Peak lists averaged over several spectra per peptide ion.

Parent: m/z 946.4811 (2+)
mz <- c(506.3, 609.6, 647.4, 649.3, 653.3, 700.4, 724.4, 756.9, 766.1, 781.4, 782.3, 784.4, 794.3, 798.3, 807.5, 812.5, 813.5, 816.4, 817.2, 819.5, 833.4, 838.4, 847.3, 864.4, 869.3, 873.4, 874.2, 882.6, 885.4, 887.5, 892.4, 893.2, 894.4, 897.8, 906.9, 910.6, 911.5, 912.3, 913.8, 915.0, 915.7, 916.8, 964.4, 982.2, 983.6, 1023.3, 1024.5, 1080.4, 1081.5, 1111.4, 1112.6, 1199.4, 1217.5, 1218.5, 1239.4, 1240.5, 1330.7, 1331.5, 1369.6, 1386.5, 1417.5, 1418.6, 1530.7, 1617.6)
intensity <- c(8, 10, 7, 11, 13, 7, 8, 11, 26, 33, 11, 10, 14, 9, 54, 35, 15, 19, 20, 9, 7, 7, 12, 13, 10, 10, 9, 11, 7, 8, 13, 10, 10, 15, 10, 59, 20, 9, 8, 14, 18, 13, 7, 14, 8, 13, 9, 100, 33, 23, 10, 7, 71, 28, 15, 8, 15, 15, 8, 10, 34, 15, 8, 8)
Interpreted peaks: y6 506.3, y7 653.3, y8 724.4, y9 781.4, y10 910.6, y11 1023.3, y12 1080.4, y13 1217.5, y14 1330.7, y15 1417.5, y17²⁺ 816.4, b7 812.5, b8 869.3, b10 1111.4, b12 1239.4, b13 1386.5, b16 1617.6, y13-H2O 1199.4, y15-H2O²⁺ 700.4, y17-H2O²⁺ 807.5, b7-H2O 794.3, b9-H2O 964.4, a6 647.4, a7 784.4, y16²⁺ or b15²⁺ 766.1, y16 or b15 1530.7, y9 iso1 782.3, b7 iso1 813.5, y10 iso1 911.5, y12 iso1 1081.5, b10 iso1 1112.6, y13 iso1 1218.5, b12 iso1 1240.5, y14 iso1 1331.5, y15 iso1 1418.6
Putative peptide: YPTLSLHGIEGAFSGSGAK - confident, 99%
Formula: C85H130N22O27 | Monoisotopic mass: 1890.9476 Da | Explained intensity: 71% | Bond coverage: 12 of 18 | Taxon: Schizosaccharomyces pombe | Order not fixed by the main ion series: Y1-P2, T3-L4, S14-S16, G17-K19

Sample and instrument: Derived from Schizosaccharomyces pombe. Ion dissociation was performed by CID. Fragment tolerance: 0.5 m/z.